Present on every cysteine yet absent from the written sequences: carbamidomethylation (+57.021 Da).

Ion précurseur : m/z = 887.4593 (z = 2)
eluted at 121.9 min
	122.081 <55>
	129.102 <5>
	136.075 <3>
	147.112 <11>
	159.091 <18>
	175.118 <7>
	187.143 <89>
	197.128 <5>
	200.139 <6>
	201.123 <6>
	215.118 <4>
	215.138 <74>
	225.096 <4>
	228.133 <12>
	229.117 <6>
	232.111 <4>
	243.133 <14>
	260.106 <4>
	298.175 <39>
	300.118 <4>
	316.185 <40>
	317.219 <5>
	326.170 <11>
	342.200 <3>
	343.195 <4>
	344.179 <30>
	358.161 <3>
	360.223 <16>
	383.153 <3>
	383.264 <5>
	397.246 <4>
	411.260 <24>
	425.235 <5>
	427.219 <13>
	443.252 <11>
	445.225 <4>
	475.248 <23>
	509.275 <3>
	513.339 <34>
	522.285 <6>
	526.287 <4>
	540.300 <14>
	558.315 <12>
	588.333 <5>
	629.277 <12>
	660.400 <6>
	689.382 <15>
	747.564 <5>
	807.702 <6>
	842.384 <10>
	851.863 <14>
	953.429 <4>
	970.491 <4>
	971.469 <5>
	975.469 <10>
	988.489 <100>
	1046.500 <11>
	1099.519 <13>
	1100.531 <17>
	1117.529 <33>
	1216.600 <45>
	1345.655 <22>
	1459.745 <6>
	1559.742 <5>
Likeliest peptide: TITLEVEPSDSIENVK - 50%; alternatively TITLEVEPSDSLENVK - 50%
The sequence fits with Ile and with Leu.
Measured neutral mass: 1772.904 Da
Identified fragments for the leading candidate: y1-H2O = 129.102, y1 = 147.112, a2 = 187.143, b2-H2O = 197.128, int(SI) = 201.123, b2 = 215.138, int(EV) = 229.117, int(LE) = 243.133, b3-H2O = 298.175, int(PSD) = 300.118, b3 = 316.185, int(VEP) = 326.170, int(LEV) = 342.200, y3-NH3 = 343.195, int(TLE) = 344.179, int(EVE) = 358.161, y3 = 360.223, b4-H2O = 411.260, int(TLEV) = 443.252, b5-H2O = 540.300, b5 = 558.315, int(PSDSIE) = 629.277, y6 = 689.382, y9-NH3 = 971.469, y9 = 988.489, y10-H2O = 1099.519, y10-H2O isotope = 1100.531, y10 = 1117.529, y11 = 1216.600, y12 = 1345.655

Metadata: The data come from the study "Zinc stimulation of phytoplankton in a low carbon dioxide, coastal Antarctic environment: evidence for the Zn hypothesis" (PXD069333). Experimental condition: organism: marine phytoplankton community (marine metagenome); material: seawater particulate biomass on GFF filter; setting: coastal Antarctic surface ocean, shipboard incubation; treatment: iron. The digesting enzyme was trypsin. Source instrument: Orbitrap Fusion.